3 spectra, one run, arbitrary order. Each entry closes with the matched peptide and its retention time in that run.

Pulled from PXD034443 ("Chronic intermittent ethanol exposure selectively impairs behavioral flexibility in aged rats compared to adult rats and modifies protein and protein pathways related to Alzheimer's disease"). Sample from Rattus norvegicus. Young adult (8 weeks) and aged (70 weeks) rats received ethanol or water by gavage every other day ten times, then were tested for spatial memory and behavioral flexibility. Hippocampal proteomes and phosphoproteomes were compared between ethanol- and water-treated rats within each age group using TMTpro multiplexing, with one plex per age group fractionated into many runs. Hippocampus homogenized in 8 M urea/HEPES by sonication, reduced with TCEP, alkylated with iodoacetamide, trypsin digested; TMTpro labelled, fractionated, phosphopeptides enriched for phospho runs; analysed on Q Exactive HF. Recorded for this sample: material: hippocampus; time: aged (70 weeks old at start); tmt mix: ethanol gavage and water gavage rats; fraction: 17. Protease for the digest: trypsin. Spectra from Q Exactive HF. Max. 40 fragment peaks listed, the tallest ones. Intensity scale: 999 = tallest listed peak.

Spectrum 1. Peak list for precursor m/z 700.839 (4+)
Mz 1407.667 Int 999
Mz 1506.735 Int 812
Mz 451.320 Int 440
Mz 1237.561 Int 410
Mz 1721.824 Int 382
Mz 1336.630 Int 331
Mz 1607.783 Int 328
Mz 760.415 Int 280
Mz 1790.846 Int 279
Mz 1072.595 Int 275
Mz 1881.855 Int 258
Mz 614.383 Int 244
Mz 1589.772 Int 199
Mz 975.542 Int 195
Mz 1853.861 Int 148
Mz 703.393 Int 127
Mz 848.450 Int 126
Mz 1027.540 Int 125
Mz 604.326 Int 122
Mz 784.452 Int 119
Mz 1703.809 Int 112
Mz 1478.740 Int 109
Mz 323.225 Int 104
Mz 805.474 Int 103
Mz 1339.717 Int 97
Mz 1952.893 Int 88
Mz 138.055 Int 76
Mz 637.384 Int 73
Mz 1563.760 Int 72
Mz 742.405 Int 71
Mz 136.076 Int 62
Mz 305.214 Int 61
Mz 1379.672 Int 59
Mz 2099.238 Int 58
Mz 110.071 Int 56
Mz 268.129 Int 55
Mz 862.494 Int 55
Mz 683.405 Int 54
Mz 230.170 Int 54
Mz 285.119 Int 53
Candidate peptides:
  [+304.2071]-STEDRDNDVAVTNC[+57.0215]AM[+15.9949]SYK[+304.2071] (99%)
Assignments:
y(1) 451.320
y(2) 614.383
y(4) 848.450
b(8) 1237.561
b(9) 1336.630
b(10) 1407.667
b(11) 1506.735
b(12) 1607.783
b(13) 1721.824
b(14) 1881.855
b(15) 1952.893
y(3)-H2O 683.405
y(4)-CH4SO 784.452
b(3)-H2O 604.326
b(12)-H2O 1589.772
b(13)-H2O 1703.809
a(10) 1379.672
a(11) 1478.740
a(14) 1853.861
Y immonium 136.076
whole tag 305.214
tR = 39.6 min

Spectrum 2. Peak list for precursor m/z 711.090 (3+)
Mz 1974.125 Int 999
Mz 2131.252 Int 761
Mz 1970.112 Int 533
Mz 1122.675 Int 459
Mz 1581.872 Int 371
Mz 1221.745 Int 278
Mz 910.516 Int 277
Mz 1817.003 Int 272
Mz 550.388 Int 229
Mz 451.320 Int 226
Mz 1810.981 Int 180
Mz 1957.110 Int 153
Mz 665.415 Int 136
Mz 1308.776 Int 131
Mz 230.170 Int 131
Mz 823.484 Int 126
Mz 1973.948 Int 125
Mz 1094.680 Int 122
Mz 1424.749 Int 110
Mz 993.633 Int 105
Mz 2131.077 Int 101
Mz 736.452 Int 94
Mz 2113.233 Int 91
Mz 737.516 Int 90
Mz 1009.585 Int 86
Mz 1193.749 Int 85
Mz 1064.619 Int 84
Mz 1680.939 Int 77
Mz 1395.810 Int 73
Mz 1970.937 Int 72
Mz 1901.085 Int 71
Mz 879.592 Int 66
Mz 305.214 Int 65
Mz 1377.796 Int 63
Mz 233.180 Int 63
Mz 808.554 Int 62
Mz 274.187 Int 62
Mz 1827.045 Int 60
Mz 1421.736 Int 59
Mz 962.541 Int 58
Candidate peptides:
  [+304.2071]-K[+304.2071]AANEVSSADVK[+304.2071] (99%)
Assignments:
y(1) 451.320
y(2) 550.388
y(3) 665.415
y(4) 736.452
y(5) 823.484
y(6) 910.516
y(7) 1009.585
b(1) 737.516
b(2) 808.554
b(3) 879.592
b(4) 993.633
b(5) 1122.675
b(6) 1221.745
b(7) 1308.776
b(8) 1395.810
b(10) 1581.872
b(11) 1680.939
b(8)-H2O 1377.796
a(5) 1094.680
a(6) 1193.749
precursor 2131.252
whole tag 305.214
tR = 37.7 min

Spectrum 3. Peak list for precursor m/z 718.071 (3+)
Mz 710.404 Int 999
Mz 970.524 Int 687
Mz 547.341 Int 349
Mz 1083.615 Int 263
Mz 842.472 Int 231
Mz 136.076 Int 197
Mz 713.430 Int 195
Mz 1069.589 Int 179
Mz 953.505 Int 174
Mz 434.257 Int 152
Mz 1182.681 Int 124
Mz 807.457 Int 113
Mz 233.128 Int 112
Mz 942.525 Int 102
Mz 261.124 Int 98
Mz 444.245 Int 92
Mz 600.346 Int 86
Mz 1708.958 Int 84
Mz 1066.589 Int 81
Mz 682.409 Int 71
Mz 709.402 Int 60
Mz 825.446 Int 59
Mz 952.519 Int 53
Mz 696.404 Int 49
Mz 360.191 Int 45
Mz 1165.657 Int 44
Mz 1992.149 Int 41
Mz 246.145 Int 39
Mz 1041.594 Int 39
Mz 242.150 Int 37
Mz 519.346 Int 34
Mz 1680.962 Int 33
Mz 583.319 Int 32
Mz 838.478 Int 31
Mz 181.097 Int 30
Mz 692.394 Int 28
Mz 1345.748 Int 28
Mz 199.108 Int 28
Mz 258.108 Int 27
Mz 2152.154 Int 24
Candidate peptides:
  [+304.2071]-EIYPYVIQELRPTLN (99%)
Assignments:
y(2) 246.145
y(4) 444.245
y(5) 600.346
y(6) 713.430
y(7) 842.472
y(9) 1083.615
y(11) 1345.748
b(1) 434.257
b(2) 547.341
b(3) 710.404
b(4) 807.457
b(5) 970.524
b(6) 1069.589
b(7) 1182.681
b(11) 1708.958
y(5)-NH3 583.319
y(6)-NH3 696.404
y(7)-NH3 825.446
y(8)-NH3 953.505
y(9)-NH3 1066.589
y(10)-NH3 1165.657
b(3)-H2O 692.394
a(2) 519.346
a(3) 682.409
a(5) 942.525
a(6) 1041.594
a(11) 1680.962
internal-PT-H2O 181.097
internal-PT 199.108
internal-YP-CO 233.128
internal-IQ 242.150
internal-QE 258.108
internal-YP 261.124
internal-PYV 360.191
Y immonium 136.076
tR = 92.2 min